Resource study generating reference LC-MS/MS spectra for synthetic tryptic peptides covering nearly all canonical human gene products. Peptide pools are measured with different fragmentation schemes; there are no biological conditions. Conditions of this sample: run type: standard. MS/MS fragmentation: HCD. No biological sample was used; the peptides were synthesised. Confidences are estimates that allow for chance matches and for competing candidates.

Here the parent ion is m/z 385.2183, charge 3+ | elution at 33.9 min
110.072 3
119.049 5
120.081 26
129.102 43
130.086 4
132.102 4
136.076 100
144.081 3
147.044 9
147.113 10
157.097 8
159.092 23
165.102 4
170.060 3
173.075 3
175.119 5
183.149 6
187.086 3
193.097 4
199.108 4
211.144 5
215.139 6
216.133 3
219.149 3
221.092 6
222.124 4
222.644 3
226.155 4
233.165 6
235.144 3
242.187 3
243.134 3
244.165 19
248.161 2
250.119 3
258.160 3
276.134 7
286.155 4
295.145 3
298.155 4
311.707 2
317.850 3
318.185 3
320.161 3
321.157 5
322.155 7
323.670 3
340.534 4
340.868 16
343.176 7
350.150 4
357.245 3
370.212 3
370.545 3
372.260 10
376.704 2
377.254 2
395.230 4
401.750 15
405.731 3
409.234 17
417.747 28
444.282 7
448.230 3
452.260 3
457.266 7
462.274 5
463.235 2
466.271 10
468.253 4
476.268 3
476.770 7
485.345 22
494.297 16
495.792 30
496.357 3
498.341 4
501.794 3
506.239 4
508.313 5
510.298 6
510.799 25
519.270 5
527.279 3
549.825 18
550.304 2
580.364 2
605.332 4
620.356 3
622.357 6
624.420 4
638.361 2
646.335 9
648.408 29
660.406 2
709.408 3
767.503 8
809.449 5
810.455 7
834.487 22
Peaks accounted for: 147.113 y1; 244.165 y2; 372.260 y3; 485.345 y4; 648.408 y5; 834.487 y6; 417.747 y6++; 495.792 y8++; 221.092 b2; 320.161 b3; 506.239 b4; 129.102 y1-H2O; 130.086 y1-NH3; 226.155 y2-H2O; 409.234 y6-NH3++; 193.097 a2; 157.097 int. GV; 242.187 int. LK; 258.160 int. VW-CO; 286.155 int. VW; 322.155 int. WY-CO; 343.176 int. GVW; 350.150 int. WY; 463.235 int. WYL; 136.076 Imm-Y; 159.092 Imm-W
Best candidate: YGVWYLKPK (very strong, 99%)
Modifications: none; Elemental formula: C59H84N12O12; Share of listed intensity explained: 51%; Precursor neutral mass: 1152.633 Da; Order not shown by the fragments: none